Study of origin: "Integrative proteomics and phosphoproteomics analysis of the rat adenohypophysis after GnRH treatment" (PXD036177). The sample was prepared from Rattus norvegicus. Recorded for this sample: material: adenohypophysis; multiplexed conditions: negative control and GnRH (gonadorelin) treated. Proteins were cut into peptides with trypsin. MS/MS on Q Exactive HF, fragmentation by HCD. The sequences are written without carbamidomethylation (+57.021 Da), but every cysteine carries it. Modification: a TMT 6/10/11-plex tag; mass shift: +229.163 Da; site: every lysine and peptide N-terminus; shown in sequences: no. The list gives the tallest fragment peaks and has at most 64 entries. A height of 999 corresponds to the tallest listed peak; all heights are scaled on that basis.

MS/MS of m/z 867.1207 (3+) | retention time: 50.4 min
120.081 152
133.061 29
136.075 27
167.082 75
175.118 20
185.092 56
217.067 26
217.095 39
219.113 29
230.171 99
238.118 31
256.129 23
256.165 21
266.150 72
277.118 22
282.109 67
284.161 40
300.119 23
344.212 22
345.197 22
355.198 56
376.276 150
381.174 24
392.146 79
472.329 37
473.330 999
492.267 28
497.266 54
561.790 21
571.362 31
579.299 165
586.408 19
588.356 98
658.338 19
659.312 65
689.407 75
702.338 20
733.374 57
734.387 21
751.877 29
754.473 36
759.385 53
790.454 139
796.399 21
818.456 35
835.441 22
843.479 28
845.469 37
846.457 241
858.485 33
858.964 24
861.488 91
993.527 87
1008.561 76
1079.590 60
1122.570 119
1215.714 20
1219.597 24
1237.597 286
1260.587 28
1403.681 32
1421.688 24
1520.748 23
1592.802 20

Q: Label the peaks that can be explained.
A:
ion	m/z
y(2)	473.330
b(9)	1237.597
b(6)	846.457
b(3)	579.299
imm. F	120.081
y(1)	376.276
y(5)	790.454
b(8)	1122.570
whole tag	230.171
y(3)	588.356
y(6)	861.488
b(7)	993.527
int. FED	392.146
y(7)	1008.561
int. SP-H2O	167.082
y(4)	689.407
int. PSV-H2O	266.150
int. DPS-H2O	282.109
y(8)	1079.590
b(5)	733.374
int. SPGL	355.198
int. SP	185.092
int. PSV	284.161
b(11)-H2O	1403.681
int. AF	219.113
b(2)	492.267
y(6)-H2O	843.479
b(11)	1421.688
b(9)-H2O	1219.597
int. DPS	300.119
b(12)	1520.748
b(1)	345.197
int. FE	277.118
b(4)-H2O	658.338

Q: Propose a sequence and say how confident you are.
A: DFSPGLFEDPSVAFATTDPK
Confidence: 99%

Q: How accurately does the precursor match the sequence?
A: A theoretical m/z of 867.1159 puts the error at +5.5 ppm.

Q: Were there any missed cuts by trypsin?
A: Count: 0.

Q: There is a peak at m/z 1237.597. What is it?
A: Peak m/z 1237.597 -> b(9): the first 9 residues (DFSPGLFED), charge 1+.

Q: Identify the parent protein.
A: Retinoic acid induced 1 (Rai1, A0A0G2K4G0), residues 663 to 682 (other genes whose proteins hold it: 1).